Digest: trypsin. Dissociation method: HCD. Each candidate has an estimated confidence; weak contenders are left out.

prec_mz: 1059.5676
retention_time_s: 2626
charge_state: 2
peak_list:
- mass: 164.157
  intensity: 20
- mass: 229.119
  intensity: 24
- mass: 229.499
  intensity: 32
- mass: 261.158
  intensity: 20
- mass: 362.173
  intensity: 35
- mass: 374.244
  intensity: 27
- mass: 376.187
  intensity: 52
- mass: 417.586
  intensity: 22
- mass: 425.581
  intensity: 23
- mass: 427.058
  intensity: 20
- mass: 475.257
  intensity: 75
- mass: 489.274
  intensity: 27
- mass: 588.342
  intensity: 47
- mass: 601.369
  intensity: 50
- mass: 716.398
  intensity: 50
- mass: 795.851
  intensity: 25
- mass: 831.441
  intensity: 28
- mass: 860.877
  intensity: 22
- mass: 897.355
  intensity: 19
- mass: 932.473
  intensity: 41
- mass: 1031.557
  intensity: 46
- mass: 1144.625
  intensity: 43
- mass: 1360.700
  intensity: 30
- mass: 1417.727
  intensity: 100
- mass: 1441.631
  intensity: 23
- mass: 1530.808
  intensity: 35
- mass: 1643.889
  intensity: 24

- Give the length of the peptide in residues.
  A total of 20 residues.

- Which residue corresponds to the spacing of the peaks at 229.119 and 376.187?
  The spacing comes out at 147.068. That corresponds to phenylalanine (F), residue mass 147.068.

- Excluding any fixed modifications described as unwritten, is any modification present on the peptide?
  The answer is yes: deamidation on N14.

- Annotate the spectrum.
  261.16  y2
374.24  y3
601.37  y6
716.40  y7
932.47  y9
1144.63  y11
1360.70  y13
1417.73  y14
1530.81  y15
1643.89  y16
229.12  b2
376.19  b3
475.26  b4
588.34  b5
362.17  internal DFV

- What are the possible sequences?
  IDFVLIGSEIVTDN(deam)GGIINK (confidence 90%)

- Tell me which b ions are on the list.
  b2, b3, b4 and b5.

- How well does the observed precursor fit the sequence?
  The computed m/z is 1059.5701; the error is therefore -2.3 ppm.

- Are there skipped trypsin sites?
  No missed cleavages.